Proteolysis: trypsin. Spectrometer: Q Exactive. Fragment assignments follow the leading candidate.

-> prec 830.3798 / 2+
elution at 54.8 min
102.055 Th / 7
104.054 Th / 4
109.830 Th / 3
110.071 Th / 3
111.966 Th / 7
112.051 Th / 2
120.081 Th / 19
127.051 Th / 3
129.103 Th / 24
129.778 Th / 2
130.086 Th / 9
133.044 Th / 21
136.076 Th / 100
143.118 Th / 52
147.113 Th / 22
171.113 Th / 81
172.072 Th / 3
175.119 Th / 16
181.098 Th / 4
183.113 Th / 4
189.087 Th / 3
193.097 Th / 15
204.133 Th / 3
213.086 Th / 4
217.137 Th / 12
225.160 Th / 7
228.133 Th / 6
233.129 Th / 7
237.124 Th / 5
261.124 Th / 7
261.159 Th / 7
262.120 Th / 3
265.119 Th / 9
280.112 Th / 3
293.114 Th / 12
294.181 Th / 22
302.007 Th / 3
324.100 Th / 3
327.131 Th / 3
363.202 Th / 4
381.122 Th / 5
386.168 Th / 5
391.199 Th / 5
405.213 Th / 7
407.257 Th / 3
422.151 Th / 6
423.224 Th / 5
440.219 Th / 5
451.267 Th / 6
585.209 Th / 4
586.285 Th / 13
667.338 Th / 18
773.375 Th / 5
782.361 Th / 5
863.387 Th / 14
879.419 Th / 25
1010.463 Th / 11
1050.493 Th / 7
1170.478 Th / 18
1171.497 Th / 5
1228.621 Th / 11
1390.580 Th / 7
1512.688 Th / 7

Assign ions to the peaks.
- immonium E, 102.055
- immonium F, 120.081
- y1-H2O, 129.103
- y1-NH3, 130.086
- immonium C(cam), 133.044
- immonium Y, 136.076
- a2, 143.118
- y1, 147.113
- b2, 171.113
- int. AVG, 228.133
- int. FN, 262.120
- int. YE-CO, 265.119
- int. YE, 293.114
- y2, 294.181
- int. YC[+57.0215], 324.100
- int. GYC[+57.0215], 381.122
- int. AVGY, 391.199
- y3-H2O, 405.213
- int. C[+57.0215]FN, 422.151
- y3, 423.224
- int. YC[+57.0215]FN, 585.209
- y4, 586.285
- y6, 863.387
- y7, 1010.463
- y10, 1390.580

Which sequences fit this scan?
* VAVGYC[+57.0215]FNYYEFK (very high, 99%)

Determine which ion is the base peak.
The ion immonium Y gives the peak at m/z 136.076; it corresponds to the immonium ion of tyrosine.

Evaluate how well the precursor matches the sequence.
The error is +0.7 ppm relative to the theoretical m/z of 830.3792.

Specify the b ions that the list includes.
b2.